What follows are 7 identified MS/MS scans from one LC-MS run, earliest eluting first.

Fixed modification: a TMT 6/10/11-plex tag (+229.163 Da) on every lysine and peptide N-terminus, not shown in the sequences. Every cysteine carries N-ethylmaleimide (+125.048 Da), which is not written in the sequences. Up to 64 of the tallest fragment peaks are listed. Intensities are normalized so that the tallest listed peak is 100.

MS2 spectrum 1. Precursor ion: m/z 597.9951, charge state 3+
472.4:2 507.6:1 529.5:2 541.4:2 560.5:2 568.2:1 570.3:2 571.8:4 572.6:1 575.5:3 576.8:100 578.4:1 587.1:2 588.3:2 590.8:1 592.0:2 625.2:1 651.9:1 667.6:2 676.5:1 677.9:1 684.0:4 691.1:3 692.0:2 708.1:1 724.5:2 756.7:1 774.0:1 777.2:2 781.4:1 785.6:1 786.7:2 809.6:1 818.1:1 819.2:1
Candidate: DALREEVLM[Oxidation]LMAR (confidence 0.85) or DALREEVLMLM[Oxidation]AR (confidence 0.05)
These differ only in where the modification sits.
Precursor error: +2.7 ppm; Matched intensity: 3%; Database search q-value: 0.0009; Organism: Mus musculus; Measured neutral mass: 1790.963 Da; Residues the ladder does not order: A2-L3, R4-R13
Marked peaks, assuming the first:
472.4 2 n/a
507.6 1 n/a
529.5 2 b3
541.4 2 n/a
560.5 2 n/a
568.2 1 n/a
570.3 2 n/a
571.8 4 n/a
572.6 1 n/a
575.5 3 n/a
576.8 100 n/a
578.4 1 n/a
587.1 2 n/a
588.3 2 n/a
590.8 1 n/a
592.0 2 n/a
625.2 1 n/a
651.9 1 n/a
667.6 2 n/a
676.5 1 n/a
677.9 1 n/a
684.0 4 n/a
691.1 3 n/a
692.0 2 n/a
708.1 1 n/a
724.5 2 y12++
756.7 1 n/a
774.0 1 n/a
777.2 2 n/a
781.4 1 n/a
785.6 1 n/a
786.7 2 n/a
809.6 1 n/a
818.1 1 n/a
819.2 1 n/a

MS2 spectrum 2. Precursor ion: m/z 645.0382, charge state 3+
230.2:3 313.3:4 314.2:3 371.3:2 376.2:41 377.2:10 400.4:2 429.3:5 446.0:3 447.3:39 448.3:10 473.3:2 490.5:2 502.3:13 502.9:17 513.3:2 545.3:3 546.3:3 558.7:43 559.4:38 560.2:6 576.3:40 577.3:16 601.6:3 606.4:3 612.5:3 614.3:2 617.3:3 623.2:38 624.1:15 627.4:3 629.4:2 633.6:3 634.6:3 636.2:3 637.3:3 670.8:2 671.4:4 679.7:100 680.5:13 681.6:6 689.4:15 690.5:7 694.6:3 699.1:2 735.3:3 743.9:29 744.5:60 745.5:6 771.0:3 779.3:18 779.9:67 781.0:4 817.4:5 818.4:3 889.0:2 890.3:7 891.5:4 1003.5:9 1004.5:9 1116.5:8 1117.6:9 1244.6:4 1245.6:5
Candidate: ESVSEELLQLEAK (confidence 0.99)
Precursor error: +5.5 ppm; Matched intensity: 64%; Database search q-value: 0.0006; Organism: Mus musculus; Measured neutral mass: 1932.093 Da; Residues the ladder does not order: E1-S2, S4-E6
Marked peaks:
230.2 3 n/a
313.3 4 n/a
314.2 3 n/a
371.3 2 n/a
376.2 41 y1
377.2 10 y1 13C
400.4 2 n/a
429.3 5 n/a
446.0 3 n/a
447.3 39 y2
448.3 10 y2 13C
473.3 2 n/a
490.5 2 n/a
502.3 13 b7++
502.9 17 n/a
513.3 2 y7-H2O++
545.3 3 b3
546.3 3 n/a
558.7 43 b8++
559.4 38 n/a
560.2 6 n/a
576.3 40 y3
577.3 16 y3 13C
601.6 3 n/a
606.4 3 n/a
612.5 3 n/a
614.3 2 n/a
617.3 3 n/a
623.2 38 b9++
624.1 15 n/a
627.4 3 n/a
629.4 2 n/a
633.6 3 n/a
634.6 3 n/a
636.2 3 n/a
637.3 3 n/a
670.8 2 n/a
671.4 4 y4-H2O
679.7 100 b10++
680.5 13 n/a
681.6 6 n/a
689.4 15 y4
690.5 7 y4 13C
694.6 3 n/a
699.1 2 n/a
735.3 3 n/a
743.9 29 b11++
744.5 60 y11++
745.5 6 n/a
771.0 3 n/a
779.3 18 n/a
779.9 67 n/a
781.0 4 n/a
817.4 5 y5
818.4 3 y5 13C
889.0 2 n/a
890.3 7 b6
891.5 4 b6 13C
1003.5 9 b7
1004.5 9 n/a
1116.5 8 b8
1117.6 9 n/a
1244.6 4 b9
1245.6 5 n/a

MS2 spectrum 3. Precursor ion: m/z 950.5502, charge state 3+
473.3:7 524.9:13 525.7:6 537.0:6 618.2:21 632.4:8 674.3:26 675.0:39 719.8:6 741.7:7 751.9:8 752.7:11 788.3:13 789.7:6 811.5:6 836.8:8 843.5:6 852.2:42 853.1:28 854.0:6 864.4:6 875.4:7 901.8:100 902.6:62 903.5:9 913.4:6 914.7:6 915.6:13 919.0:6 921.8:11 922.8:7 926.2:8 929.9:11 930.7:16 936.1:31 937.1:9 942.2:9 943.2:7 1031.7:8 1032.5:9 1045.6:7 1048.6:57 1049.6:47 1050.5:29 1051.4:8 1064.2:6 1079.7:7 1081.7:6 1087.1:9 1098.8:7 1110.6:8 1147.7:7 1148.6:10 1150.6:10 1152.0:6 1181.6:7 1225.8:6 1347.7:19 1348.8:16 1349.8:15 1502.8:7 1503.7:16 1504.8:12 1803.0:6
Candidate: EKLLEYLPEEVPYGVQQK (confidence 0.90)
Precursor error: +3.3 ppm; Matched intensity: 42%; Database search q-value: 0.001; Measured neutral mass: 2848.629 Da; Residues the ladder does not order: E1-Y6, P8-E10, P12-Y13, G14-V15, Q16-K18
Marked peaks:
473.3 7 n/a
524.9 13 y7++
525.7 6 n/a
537.0 6 n/a
618.2 21 b6++
632.4 8 y3
674.3 26 b7++
675.0 39 n/a
719.8 6 n/a
741.7 7 n/a
751.9 8 y11++
752.7 11 n/a
788.3 13 y5
789.7 6 n/a
811.5 6 b3-H2O
836.8 8 n/a
843.5 6 n/a
852.2 42 b10++
853.1 28 n/a
854.0 6 n/a
864.4 6 n/a
875.4 7 n/a
901.8 100 b11++
902.6 62 n/a
903.5 9 n/a
913.4 6 n/a
914.7 6 n/a
915.6 13 n/a
919.0 6 n/a
921.8 11 n/a
922.8 7 n/a
926.2 8 n/a
929.9 11 n/a
930.7 16 n/a
936.1 31 n/a
937.1 9 n/a
942.2 9 n/a
943.2 7 n/a
1031.7 8 b13++
1032.5 9 n/a
1045.6 7 n/a
1048.6 57 y7
1049.6 47 y7 13C
1050.5 29 n/a
1051.4 8 n/a
1064.2 6 n/a
1079.7 7 n/a
1081.7 6 n/a
1087.1 9 n/a
1098.8 7 n/a
1110.6 8 n/a
1147.7 7 y8
1148.6 10 n/a
1150.6 10 n/a
1152.0 6 n/a
1181.6 7 n/a
1225.8 6 n/a
1347.7 19 b7
1348.8 16 b7 13C
1349.8 15 n/a
1502.8 7 y11
1503.7 16 n/a
1504.8 12 n/a
1803.0 6 n/a

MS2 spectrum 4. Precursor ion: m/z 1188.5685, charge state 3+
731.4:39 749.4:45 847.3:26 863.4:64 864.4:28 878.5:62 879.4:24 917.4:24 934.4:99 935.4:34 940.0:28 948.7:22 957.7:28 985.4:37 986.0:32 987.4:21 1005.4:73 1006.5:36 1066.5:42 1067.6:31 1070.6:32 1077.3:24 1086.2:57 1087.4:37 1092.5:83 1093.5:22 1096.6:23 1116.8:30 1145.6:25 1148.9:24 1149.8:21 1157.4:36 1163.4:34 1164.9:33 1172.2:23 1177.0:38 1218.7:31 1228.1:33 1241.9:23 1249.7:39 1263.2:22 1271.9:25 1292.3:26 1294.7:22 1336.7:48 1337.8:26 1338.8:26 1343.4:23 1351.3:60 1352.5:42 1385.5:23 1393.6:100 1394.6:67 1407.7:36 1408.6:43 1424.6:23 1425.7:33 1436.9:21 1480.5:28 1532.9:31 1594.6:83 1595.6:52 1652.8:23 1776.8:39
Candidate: GSDELFSTCVSNGPFIMSSSASAANGNDSK (confidence 0.99)
Precursor error: +6.7 ppm; Matched intensity: 61%; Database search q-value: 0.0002; Organism: Mus musculus; Measured neutral mass: 3562.684 Da; Residues the ladder does not order: G1-L5, S7-T8, G13-F15, I16-M17, N27-K30
Marked peaks:
731.4 39 b5
749.4 45 y5
847.3 26 n/a
863.4 64 y6
864.4 28 y6 13C
878.5 62 b6
879.4 24 b6 13C
917.4 24 y7-NH3
934.4 99 y7
935.4 34 y7 13C
940.0 28 n/a
948.7 22 b15++
957.7 28 n/a
985.4 37 y18++
986.0 32 n/a
987.4 21 n/a
1005.4 73 y8
1006.5 36 y8 13C
1066.5 42 b8
1067.6 31 b8 13C
1070.6 32 b17++
1077.3 24 n/a
1086.2 57 y20++
1087.4 37 n/a
1092.5 83 y9
1093.5 22 y9 13C
1096.6 23 n/a
1116.8 30 n/a
1145.6 25 y10-H2O
1148.9 24 n/a
1149.8 21 n/a
1157.4 36 b19++
1163.4 34 y10
1164.9 33 n/a
1172.2 23 n/a
1177.0 38 n/a
1218.7 31 n/a
1228.1 33 n/a
1241.9 23 n/a
1249.7 39 y22++
1263.2 22 n/a
1271.9 25 n/a
1292.3 26 n/a
1294.7 22 b9
1336.7 48 n/a
1337.8 26 n/a
1338.8 26 n/a
1343.4 23 y24++
1351.3 60 b24++
1352.5 42 n/a
1385.5 23 n/a
1393.6 100 b10
1394.6 67 b10 13C
1407.7 36 n/a
1408.6 43 b25++
1424.6 23 y13
1425.7 33 n/a
1436.9 21 b26++
1480.5 28 b11
1532.9 31 n/a
1594.6 83 b12 or b29++
1595.6 52 n/a
1652.8 23 n/a
1776.8 39 n/a

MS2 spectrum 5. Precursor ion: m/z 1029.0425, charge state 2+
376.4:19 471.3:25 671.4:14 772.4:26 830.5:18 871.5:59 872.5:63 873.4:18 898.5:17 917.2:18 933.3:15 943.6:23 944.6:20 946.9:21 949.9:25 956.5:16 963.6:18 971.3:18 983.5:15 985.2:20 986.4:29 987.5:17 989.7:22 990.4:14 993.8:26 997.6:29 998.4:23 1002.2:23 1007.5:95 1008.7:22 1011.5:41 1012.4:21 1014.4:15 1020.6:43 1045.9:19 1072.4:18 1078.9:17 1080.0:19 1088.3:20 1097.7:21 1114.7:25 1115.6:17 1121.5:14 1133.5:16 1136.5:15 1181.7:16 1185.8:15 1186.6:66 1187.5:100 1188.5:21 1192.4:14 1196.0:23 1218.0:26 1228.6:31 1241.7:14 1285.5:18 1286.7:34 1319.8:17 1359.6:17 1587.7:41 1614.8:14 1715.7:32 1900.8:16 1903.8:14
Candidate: IQCMLQDVGSALATPR (confidence 0.90)
Precursor error: +2.7 ppm; Matched intensity: 20%; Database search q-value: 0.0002; Organism: Mus musculus; Measured neutral mass: 2056.070 Da; Residues the ladder does not order: I1-Q2, C3-M4, G9-R16
Marked peaks:
376.4 19 n/a
471.3 25 b2
671.4 14 a3
772.4 26 y8
830.5 18 b4
871.5 59 y9
872.5 63 n/a
873.4 18 n/a
898.5 17 n/a
917.2 18 n/a
933.3 15 n/a
943.6 23 b5
944.6 20 n/a
946.9 21 n/a
949.9 25 n/a
956.5 16 n/a
963.6 18 n/a
971.3 18 n/a
983.5 15 n/a
985.2 20 n/a
986.4 29 y10
987.5 17 y10 13C
989.7 22 n/a
990.4 14 n/a
993.8 26 n/a
997.6 29 n/a
998.4 23 n/a
1002.2 23 n/a
1007.5 95 n/a
1008.7 22 n/a
1011.5 41 n/a
1012.4 21 n/a
1014.4 15 n/a
1020.6 43 n/a
1045.9 19 n/a
1072.4 18 n/a
1078.9 17 n/a
1080.0 19 n/a
1088.3 20 n/a
1097.7 21 n/a
1114.7 25 y11
1115.6 17 y11 13C
1121.5 14 n/a
1133.5 16 n/a
1136.5 15 n/a
1181.7 16 n/a
1185.8 15 n/a
1186.6 66 b7
1187.5 100 n/a
1188.5 21 n/a
1192.4 14 n/a
1196.0 23 n/a
1218.0 26 n/a
1228.6 31 n/a
1241.7 14 n/a
1285.5 18 n/a
1286.7 34 n/a
1319.8 17 n/a
1359.6 17 n/a
1587.7 41 n/a
1614.8 14 n/a
1715.7 32 n/a
1900.8 16 n/a
1903.8 14 n/a

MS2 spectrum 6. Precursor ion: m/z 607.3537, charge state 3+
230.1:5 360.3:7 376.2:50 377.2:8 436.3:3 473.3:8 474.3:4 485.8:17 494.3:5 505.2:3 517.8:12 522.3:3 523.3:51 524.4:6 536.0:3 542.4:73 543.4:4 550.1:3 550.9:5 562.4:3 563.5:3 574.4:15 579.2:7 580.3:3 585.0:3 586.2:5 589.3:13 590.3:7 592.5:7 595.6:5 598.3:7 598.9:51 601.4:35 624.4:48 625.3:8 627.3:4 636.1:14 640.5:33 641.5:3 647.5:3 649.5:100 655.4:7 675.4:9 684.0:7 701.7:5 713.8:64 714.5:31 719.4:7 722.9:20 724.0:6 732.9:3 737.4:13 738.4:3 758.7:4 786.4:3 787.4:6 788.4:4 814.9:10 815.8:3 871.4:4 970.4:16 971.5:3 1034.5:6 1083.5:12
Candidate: DNIACVILTFK (confidence 0.99)
Precursor error: +4.0 ppm; Matched intensity: 70%; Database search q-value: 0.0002; Measured neutral mass: 1819.039 Da; Residues the ladder does not order: D1-A4
Marked peaks:
230.1 5 n/a
360.3 7 n/a
376.2 50 y1
377.2 8 y1 13C
436.3 3 b5++
473.3 8 n/a
474.3 4 n/a
485.8 17 b6++
494.3 5 n/a
505.2 3 n/a
517.8 12 n/a
522.3 3 n/a
523.3 51 y2
524.4 6 y2 13C
536.0 3 n/a
542.4 73 b7++
543.4 4 n/a
550.1 3 n/a
550.9 5 n/a
562.4 3 n/a
563.5 3 n/a
574.4 15 n/a
579.2 7 n/a
580.3 3 n/a
585.0 3 n/a
586.2 5 n/a
589.3 13 y7++
590.3 7 n/a
592.5 7 n/a
595.6 5 n/a
598.3 7 n/a
598.9 51 b8++
601.4 35 precursor-H2O+++
624.4 48 y3
625.3 8 n/a
627.3 4 n/a
636.1 14 n/a
640.5 33 b9-H2O++
641.5 3 n/a
647.5 3 n/a
649.5 100 b9++
655.4 7 n/a
675.4 9 n/a
684.0 7 n/a
701.7 5 n/a
713.8 64 b10-H2O++
714.5 31 n/a
719.4 7 y4-H2O
722.9 20 b10++
724.0 6 n/a
732.9 3 n/a
737.4 13 y4
738.4 3 n/a
758.7 4 n/a
786.4 3 n/a
787.4 6 n/a
788.4 4 n/a
814.9 10 n/a
815.8 3 n/a
871.4 4 b5
970.4 16 b6
971.5 3 b6 13C
1034.5 6 n/a
1083.5 12 b7

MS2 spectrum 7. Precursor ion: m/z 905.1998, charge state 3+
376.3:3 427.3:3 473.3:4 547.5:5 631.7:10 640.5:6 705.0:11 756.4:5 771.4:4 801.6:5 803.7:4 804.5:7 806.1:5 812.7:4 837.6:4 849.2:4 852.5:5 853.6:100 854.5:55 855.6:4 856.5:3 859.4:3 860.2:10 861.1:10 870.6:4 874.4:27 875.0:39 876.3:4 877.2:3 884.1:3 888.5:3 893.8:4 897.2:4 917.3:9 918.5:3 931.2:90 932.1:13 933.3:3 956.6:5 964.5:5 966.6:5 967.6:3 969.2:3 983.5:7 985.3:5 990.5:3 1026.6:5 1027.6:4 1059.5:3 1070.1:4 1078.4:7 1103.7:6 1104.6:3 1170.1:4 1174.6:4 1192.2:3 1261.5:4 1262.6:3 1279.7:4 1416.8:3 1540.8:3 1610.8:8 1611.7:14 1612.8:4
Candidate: TISQAAYEVSFLAHIPPLGLK (confidence 0.99)
Precursor error: +5.7 ppm; Matched intensity: 57%; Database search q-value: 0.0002; Organism: Mus musculus; Measured neutral mass: 2712.578 Da; Residues the ladder does not order: I2-Y7, E8-S10, F11-A13, P17-L20
Marked peaks:
376.3 3 y1
427.3 3 n/a
473.3 4 n/a
547.5 5 n/a
631.7 10 b10-H2O++ or b10-NH3++
640.5 6 n/a
705.0 11 b11-H2O++
756.4 5 y5
771.4 4 n/a
801.6 5 n/a
803.7 4 n/a
804.5 7 n/a
806.1 5 n/a
812.7 4 n/a
837.6 4 n/a
849.2 4 n/a
852.5 5 n/a
853.6 100 y6
854.5 55 y6 13C
855.6 4 n/a
856.5 3 n/a
859.4 3 n/a
860.2 10 n/a
861.1 10 n/a
870.6 4 n/a
874.4 27 b14++
875.0 39 n/a
876.3 4 n/a
877.2 3 n/a
884.1 3 n/a
888.5 3 n/a
893.8 4 n/a
897.2 4 n/a
917.3 9 n/a
918.5 3 n/a
931.2 90 b15++
932.1 13 n/a
933.3 3 n/a
956.6 5 n/a
964.5 5 b7
966.6 5 y7
967.6 3 y7 13C
969.2 3 n/a
983.5 7 y16-H2O++
985.3 5 n/a
990.5 3 n/a
1026.6 5 n/a
1027.6 4 n/a
1059.5 3 n/a
1070.1 4 n/a
1078.4 7 n/a
1103.7 6 y8
1104.6 3 y8 13C
1170.1 4 n/a
1174.6 4 n/a
1192.2 3 y20++
1261.5 4 n/a
1262.6 3 n/a
1279.7 4 b10
1416.8 3 n/a
1540.8 3 n/a
1610.8 8 b13
1611.7 14 n/a
1612.8 4 n/a

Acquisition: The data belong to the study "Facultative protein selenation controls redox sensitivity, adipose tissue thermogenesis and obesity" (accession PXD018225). Organism(s): Mus musculus. Proteins were digested with trypsin. Fragmentation was carried out by CID, with LTQ Orbitrap Velos as the instrument. Fragment tolerance: 0.5 m/z.